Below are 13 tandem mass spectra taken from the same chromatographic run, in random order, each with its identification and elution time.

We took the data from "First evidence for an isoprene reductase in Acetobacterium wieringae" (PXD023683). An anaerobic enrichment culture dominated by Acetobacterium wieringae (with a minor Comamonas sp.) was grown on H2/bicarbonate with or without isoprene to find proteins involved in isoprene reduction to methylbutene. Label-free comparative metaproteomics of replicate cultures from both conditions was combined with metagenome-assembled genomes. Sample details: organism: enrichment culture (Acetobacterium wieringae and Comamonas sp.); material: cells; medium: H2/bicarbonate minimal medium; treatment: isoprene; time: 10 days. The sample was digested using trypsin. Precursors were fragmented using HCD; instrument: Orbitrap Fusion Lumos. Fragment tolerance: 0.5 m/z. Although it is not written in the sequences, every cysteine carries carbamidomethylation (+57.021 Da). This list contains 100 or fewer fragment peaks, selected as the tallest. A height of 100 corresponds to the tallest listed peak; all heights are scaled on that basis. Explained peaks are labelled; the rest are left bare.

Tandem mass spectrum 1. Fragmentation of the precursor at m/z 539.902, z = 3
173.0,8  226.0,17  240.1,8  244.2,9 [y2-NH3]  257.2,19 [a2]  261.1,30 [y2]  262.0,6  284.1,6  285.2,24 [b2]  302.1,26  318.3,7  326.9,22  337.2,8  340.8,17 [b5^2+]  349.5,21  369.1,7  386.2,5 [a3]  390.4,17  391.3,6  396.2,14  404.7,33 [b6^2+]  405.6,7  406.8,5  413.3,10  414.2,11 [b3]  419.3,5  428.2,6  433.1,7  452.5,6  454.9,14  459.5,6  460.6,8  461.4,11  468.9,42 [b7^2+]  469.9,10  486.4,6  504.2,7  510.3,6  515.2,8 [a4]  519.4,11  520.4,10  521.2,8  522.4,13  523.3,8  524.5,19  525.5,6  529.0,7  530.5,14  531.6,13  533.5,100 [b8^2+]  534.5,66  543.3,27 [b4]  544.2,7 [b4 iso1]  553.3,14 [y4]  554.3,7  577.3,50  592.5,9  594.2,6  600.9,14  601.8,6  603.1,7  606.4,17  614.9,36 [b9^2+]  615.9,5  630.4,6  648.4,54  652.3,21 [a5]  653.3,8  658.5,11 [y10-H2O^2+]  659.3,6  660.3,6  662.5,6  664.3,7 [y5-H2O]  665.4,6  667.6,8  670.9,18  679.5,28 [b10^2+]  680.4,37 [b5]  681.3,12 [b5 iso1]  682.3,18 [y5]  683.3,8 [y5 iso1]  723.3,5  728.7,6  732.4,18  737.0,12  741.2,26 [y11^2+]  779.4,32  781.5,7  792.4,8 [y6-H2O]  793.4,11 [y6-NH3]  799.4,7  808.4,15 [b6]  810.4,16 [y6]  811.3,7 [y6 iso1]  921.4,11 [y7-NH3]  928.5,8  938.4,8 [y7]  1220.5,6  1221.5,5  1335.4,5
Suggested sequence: HFEEHQQEYENK - 0.99
RT (min): 21.3

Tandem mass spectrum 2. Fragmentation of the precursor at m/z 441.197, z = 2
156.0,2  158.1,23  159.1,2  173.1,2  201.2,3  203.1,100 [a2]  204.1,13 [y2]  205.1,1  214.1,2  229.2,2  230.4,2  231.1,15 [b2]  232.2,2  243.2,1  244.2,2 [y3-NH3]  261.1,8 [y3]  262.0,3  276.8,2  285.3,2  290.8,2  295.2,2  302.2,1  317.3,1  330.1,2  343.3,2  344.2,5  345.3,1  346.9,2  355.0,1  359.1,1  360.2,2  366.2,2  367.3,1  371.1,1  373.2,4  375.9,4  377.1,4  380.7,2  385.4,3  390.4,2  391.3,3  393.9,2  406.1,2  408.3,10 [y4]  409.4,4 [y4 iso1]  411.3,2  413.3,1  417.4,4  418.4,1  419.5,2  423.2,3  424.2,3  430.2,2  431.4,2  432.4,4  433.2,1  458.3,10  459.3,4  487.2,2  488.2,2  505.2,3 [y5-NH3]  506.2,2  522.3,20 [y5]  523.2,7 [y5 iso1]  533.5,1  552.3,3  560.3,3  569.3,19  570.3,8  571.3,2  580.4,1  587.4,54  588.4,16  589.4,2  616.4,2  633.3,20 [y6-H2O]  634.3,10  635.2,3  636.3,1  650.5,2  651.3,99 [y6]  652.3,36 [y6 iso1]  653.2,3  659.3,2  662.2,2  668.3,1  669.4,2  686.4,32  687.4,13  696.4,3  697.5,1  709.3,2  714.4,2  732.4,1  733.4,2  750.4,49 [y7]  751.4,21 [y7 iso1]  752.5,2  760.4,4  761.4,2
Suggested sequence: MVENM[Oxidation]GGK - 0.99
RT (min): 19.3

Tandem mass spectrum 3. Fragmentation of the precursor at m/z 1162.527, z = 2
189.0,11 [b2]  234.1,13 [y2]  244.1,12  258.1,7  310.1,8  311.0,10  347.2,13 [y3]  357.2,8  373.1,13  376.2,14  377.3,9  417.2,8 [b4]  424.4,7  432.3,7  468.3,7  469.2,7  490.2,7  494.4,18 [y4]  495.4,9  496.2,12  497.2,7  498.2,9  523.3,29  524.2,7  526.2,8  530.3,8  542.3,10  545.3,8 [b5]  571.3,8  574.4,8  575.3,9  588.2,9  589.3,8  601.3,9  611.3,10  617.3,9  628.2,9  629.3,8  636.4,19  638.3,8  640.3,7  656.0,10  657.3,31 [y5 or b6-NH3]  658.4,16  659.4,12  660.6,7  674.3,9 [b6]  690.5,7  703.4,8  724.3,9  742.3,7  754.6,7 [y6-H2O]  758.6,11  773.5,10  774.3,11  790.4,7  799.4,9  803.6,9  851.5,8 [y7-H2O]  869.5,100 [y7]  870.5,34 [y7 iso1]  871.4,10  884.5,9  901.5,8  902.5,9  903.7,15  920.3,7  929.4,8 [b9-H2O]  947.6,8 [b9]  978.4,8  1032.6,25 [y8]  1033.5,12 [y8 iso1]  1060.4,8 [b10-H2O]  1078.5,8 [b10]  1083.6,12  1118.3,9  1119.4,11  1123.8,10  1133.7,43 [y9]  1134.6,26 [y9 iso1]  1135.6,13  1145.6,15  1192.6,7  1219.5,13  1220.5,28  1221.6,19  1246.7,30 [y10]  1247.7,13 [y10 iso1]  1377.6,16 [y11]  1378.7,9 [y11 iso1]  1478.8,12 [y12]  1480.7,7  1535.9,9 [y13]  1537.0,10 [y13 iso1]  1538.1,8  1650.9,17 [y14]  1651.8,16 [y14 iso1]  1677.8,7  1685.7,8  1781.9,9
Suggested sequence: GMIDQEDGTMITYPDYFISK - 0.99
RT (min): 39.1

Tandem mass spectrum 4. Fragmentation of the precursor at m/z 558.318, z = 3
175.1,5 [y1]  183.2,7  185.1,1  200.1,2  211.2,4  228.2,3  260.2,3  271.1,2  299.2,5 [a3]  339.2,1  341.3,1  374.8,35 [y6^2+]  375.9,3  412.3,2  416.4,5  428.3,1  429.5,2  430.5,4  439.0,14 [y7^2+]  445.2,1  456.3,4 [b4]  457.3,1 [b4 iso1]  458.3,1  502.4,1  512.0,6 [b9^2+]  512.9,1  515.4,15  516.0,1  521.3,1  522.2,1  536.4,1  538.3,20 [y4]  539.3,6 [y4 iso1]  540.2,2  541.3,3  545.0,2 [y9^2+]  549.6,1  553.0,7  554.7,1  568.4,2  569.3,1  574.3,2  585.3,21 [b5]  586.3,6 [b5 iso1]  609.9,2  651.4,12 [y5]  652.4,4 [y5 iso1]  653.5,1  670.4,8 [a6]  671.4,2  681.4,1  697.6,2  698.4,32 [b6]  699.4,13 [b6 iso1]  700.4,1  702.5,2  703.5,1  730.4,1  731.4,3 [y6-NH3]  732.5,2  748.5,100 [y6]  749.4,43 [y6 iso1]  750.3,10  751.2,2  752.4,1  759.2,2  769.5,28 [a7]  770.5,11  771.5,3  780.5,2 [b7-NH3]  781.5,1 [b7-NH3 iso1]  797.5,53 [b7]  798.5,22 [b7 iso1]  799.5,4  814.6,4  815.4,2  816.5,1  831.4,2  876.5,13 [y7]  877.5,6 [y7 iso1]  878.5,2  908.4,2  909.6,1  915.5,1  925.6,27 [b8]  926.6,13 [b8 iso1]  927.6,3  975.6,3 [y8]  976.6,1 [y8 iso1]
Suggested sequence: RLGEELVKPIYAER - 0.99
RT (min): 30.2

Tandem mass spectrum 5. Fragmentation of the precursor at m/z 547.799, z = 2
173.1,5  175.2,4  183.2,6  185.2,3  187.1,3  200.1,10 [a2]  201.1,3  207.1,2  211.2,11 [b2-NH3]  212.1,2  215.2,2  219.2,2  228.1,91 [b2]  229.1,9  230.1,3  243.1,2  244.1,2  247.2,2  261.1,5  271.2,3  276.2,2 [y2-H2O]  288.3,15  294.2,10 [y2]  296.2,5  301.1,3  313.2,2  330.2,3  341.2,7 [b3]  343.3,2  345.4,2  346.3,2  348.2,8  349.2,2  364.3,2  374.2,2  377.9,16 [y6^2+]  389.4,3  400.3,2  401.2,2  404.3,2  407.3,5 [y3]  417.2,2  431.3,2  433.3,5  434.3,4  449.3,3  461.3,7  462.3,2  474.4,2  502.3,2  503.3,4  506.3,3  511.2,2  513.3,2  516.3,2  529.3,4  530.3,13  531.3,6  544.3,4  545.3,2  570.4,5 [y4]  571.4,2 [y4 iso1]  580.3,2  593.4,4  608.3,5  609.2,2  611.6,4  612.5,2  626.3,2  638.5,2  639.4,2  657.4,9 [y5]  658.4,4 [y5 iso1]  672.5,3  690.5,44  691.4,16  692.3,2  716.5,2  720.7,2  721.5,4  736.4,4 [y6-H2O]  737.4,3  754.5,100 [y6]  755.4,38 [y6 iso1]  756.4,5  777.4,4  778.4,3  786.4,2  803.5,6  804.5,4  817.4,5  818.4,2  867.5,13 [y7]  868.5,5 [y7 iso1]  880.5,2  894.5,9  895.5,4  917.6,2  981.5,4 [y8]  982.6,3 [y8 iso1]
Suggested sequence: LNIPSYIM[Oxidation]K - 0.99
RT (min): 33.0

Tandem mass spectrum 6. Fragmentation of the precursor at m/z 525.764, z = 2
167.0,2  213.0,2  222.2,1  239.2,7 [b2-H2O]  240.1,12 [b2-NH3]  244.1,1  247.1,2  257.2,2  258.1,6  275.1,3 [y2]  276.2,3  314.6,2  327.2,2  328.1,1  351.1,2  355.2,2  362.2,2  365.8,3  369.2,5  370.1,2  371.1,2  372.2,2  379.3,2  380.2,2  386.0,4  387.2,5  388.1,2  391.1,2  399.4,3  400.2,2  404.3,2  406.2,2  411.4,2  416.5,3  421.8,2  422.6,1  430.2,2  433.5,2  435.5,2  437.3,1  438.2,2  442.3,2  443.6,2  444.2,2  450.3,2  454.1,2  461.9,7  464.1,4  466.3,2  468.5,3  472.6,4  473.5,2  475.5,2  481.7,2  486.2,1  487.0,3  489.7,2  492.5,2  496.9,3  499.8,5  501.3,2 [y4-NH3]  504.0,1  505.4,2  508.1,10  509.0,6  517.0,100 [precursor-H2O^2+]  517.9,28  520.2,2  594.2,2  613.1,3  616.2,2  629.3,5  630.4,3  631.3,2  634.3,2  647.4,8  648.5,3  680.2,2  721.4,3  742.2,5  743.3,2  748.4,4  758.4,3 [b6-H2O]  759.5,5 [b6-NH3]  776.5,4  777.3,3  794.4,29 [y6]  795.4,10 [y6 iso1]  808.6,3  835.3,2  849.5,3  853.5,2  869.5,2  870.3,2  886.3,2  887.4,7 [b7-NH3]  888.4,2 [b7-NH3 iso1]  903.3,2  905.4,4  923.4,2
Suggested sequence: QKFENEQK - 0.95
RT (min): 19.6

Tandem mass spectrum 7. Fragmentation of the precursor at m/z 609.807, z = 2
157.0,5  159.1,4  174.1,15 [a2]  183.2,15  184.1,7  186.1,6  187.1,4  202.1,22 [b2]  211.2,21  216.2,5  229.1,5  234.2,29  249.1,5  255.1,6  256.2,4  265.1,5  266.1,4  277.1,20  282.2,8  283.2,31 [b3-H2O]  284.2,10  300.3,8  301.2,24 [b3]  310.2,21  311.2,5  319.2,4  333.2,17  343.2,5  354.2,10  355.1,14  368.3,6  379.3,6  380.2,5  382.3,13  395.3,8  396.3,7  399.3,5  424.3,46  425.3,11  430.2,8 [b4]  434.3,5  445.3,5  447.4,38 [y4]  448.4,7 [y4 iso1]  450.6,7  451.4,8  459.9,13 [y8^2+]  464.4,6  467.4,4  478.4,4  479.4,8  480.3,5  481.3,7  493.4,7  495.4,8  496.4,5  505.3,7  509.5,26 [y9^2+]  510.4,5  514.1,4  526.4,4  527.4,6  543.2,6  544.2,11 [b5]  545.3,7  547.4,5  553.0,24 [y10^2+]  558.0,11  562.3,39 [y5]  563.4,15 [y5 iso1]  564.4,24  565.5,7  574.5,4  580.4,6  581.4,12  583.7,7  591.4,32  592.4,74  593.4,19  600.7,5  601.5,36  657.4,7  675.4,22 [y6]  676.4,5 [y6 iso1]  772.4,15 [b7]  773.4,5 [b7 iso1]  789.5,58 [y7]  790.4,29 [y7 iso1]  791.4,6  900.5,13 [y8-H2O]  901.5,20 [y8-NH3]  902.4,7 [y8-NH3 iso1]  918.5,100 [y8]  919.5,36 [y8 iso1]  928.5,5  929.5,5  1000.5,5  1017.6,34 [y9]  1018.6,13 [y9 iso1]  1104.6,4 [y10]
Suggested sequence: NSVENLDGSRK - 0.98
RT (min): 22.4

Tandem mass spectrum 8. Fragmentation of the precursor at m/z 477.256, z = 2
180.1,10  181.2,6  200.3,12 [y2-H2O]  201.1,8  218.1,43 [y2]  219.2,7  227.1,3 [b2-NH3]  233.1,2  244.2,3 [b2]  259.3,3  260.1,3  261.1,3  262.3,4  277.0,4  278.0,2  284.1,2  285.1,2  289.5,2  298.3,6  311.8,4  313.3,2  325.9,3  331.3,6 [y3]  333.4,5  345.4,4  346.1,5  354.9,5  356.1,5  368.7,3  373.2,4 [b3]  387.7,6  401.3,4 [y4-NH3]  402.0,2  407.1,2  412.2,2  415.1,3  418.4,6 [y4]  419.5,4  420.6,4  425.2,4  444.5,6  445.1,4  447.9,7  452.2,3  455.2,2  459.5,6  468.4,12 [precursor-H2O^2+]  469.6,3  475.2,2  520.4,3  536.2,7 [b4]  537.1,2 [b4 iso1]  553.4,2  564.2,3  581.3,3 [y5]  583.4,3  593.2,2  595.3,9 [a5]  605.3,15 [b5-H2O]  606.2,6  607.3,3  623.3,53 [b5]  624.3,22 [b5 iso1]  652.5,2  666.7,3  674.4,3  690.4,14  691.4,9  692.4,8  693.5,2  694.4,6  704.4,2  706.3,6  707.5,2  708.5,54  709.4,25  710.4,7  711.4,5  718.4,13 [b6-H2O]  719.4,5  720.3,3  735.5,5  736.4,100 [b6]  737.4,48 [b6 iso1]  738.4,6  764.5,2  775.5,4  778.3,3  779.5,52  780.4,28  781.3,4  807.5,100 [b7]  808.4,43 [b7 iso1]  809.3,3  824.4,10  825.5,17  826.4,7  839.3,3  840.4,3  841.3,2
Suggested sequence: SREYSLAK - 0.99
RT (min): 23.0

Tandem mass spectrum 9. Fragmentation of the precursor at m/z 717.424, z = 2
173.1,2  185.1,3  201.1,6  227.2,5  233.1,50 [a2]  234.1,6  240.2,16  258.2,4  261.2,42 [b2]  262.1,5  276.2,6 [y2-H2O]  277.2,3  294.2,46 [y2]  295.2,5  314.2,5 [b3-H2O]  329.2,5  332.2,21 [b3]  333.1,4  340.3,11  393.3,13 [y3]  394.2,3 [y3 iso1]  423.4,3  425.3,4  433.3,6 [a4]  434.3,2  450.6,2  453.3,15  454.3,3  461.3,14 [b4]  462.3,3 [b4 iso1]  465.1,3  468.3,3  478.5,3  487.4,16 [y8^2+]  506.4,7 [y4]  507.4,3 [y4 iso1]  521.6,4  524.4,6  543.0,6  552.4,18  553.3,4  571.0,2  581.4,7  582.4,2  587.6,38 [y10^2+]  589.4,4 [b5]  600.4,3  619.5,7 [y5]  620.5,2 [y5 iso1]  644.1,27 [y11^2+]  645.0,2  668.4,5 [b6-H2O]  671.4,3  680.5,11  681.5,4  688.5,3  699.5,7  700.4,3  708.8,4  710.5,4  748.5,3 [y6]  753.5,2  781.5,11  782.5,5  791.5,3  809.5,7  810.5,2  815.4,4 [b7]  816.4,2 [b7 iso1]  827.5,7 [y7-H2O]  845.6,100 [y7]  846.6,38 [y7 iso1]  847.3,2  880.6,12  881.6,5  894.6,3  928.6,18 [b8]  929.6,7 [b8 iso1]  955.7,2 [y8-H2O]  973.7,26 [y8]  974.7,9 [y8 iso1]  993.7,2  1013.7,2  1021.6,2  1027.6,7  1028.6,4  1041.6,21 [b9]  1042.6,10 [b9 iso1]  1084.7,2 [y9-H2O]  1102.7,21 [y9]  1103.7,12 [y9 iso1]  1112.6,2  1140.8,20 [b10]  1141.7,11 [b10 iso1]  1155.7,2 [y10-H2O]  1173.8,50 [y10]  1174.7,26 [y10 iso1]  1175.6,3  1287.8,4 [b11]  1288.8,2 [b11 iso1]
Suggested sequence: FLAEKPELLVFK - 0.99
RT (min): 36.2

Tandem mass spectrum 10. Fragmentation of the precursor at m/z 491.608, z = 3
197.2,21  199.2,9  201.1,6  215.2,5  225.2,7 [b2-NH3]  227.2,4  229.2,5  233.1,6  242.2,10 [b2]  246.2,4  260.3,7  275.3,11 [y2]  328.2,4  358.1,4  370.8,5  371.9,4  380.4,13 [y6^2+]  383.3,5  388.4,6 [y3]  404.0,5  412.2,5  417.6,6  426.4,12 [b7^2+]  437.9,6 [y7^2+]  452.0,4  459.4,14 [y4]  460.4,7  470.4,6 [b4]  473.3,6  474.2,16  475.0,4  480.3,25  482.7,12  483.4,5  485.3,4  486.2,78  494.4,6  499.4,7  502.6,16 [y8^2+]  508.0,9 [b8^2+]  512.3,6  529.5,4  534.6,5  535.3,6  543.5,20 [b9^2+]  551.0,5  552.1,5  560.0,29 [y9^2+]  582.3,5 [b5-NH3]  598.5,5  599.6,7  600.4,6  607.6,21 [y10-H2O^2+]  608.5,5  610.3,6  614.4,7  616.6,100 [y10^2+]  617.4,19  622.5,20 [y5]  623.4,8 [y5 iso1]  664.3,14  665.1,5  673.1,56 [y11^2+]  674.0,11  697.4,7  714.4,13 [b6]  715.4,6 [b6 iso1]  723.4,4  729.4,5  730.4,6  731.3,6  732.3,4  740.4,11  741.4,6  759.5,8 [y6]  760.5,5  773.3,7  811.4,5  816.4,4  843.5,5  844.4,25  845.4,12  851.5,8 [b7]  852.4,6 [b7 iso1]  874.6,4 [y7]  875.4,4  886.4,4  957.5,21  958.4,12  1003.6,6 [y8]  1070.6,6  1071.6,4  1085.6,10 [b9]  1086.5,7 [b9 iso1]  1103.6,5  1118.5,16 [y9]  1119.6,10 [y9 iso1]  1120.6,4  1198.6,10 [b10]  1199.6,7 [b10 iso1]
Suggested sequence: KILDEDHYALKK - 0.99
RT (min): 25.3

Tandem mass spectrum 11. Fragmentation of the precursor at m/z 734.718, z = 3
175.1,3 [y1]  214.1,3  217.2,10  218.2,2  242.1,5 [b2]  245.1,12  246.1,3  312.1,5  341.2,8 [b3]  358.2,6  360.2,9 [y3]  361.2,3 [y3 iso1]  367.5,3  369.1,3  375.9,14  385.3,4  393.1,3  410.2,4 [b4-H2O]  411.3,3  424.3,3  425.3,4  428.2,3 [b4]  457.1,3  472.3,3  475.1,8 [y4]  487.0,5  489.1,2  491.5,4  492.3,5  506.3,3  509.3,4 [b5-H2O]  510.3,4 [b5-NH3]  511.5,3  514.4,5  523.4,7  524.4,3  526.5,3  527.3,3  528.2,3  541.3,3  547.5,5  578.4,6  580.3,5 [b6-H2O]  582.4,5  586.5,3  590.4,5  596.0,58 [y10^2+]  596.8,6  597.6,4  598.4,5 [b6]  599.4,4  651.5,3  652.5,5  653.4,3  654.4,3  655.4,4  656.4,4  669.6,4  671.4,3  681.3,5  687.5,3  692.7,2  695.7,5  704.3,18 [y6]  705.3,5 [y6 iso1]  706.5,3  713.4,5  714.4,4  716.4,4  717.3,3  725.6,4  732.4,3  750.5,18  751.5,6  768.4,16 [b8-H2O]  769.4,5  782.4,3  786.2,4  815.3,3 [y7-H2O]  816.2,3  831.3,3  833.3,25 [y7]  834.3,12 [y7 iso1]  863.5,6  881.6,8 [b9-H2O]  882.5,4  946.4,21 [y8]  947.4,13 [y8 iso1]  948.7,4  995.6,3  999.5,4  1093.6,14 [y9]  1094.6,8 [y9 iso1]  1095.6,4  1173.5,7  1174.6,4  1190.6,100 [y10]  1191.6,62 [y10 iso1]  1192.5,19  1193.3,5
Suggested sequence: QIVSVATSLIPFLENDDANR - 0.99
RT (min): 43.6

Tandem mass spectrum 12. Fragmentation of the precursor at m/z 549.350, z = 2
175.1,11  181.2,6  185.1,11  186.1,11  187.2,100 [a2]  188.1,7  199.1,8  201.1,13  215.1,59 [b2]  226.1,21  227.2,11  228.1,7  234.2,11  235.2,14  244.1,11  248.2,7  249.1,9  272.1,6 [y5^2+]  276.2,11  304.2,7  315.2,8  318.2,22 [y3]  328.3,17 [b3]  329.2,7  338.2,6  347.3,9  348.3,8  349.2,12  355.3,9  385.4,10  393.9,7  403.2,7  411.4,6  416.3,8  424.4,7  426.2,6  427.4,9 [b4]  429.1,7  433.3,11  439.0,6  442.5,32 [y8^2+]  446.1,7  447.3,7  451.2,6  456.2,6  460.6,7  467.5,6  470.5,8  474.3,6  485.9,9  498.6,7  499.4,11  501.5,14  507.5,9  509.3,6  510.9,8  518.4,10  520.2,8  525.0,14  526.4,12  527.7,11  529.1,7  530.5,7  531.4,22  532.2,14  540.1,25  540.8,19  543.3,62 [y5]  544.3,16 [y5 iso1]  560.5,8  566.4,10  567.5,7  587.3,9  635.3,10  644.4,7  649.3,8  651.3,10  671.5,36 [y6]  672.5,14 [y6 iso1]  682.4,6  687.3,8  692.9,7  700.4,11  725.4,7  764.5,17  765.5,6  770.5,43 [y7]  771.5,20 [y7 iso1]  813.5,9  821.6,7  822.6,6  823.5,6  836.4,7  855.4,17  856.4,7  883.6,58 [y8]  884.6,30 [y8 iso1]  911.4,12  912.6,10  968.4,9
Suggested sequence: TIIVKPKPTT - 0.99
RT (min): 25.0

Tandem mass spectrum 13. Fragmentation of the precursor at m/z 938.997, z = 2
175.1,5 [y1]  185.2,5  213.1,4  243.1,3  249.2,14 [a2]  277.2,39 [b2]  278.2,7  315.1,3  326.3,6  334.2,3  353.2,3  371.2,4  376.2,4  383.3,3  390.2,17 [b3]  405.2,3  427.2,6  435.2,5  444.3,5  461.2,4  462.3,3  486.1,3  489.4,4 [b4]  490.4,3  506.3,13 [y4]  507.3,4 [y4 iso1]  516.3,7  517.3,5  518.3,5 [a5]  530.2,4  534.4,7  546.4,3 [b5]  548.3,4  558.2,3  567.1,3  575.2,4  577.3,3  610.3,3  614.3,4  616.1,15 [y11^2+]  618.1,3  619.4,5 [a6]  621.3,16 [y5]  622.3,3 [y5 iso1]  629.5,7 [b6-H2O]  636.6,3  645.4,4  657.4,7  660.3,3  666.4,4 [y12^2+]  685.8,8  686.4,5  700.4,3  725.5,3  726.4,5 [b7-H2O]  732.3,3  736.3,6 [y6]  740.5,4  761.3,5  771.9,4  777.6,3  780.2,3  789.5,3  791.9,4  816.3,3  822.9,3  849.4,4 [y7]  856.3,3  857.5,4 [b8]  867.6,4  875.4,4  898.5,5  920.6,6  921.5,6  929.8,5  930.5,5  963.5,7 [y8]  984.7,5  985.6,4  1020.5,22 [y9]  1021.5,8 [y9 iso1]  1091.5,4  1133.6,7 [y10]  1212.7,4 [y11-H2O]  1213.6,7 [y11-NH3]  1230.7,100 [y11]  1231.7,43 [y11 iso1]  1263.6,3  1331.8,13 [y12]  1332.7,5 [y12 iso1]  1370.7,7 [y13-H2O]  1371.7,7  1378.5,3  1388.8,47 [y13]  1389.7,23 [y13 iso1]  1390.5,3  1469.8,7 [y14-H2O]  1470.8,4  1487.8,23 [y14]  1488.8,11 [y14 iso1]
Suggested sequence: LYIVGTPIGNLDDMSIR - 0.99
RT (min): 40.6